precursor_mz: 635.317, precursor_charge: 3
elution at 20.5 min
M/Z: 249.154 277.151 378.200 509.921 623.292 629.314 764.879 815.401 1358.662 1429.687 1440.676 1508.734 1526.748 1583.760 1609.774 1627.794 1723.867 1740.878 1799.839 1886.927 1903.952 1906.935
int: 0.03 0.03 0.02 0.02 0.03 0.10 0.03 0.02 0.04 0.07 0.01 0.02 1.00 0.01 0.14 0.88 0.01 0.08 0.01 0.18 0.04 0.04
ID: YLTPALQAEEDRDQVR, probability 0.90
Theoretical neutral mass: 1902.9436 Da; Source protein: NADH dehydrogenase [ubiquinone] 1 alpha subcomplex subunit 13 (PDIGIT_LOCUS12244, A0A9W4UQ62); Position in protein: 65-80; Neutral mass: 1902.929 Da; Termini: one end was not made by the enzyme
Fragment assignments:
m/z 277.151: b2
m/z 378.200: b3
m/z 623.292: y10²⁺
m/z 629.314: p-H2O³⁺
m/z 1358.662: y11
m/z 1429.687: y12
m/z 1508.734: y13-H2O
m/z 1526.748: y13
m/z 1609.774: y14-H2O
m/z 1627.794: y14
m/z 1740.878: y15
m/z 1903.952: p

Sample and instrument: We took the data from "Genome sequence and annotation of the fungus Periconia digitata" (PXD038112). Taxon: Periconia digitata. The sample: strain: Y3 (CNCM I-4278); material: mycelium. The protease used was trypsin. Tandem mass spectra were obtained on timsTOF Pro.